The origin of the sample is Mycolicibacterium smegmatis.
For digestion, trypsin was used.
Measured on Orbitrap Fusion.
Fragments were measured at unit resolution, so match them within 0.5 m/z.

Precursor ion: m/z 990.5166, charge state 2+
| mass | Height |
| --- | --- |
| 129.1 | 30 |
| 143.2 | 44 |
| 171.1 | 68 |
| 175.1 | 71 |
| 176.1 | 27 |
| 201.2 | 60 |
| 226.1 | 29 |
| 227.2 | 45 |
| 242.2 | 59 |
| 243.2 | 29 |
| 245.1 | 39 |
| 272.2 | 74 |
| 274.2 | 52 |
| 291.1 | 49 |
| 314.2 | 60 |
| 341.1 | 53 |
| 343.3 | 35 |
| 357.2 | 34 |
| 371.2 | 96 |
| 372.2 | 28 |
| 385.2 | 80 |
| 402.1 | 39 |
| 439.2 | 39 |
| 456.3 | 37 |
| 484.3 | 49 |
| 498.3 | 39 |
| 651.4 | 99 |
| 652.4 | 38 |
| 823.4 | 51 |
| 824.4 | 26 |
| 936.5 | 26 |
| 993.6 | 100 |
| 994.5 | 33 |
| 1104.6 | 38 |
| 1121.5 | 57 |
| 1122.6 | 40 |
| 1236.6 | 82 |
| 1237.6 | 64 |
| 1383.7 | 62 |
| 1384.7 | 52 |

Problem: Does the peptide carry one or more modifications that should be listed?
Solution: Modifications to report: none.

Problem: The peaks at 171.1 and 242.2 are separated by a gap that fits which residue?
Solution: Difference 71.1, in line with alanine (A) (residue mass 71.0).

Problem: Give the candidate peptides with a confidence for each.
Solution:
  VAAEILFDQGLGDMFVVR (0.99)

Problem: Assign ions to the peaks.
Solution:
* 143.2 = a2
* 171.1 = b2
* 175.1 = y1
* 242.2 = b3
* 274.2 = y2
* 371.2 = b4
* 372.2 = b4 isotope
* 484.3 = b5
* 651.4 = y5
* 652.4 = y5 isotope
* 823.4 = y7
* 824.4 = y7 isotope
* 936.5 = y8
* 993.6 = y9
* 994.5 = y9 isotope
* 1121.5 = y10
* 1122.6 = y10 isotope
* 1236.6 = y11
* 1237.6 = y11 isotope
* 1383.7 = y12
* 1384.7 = y12 isotope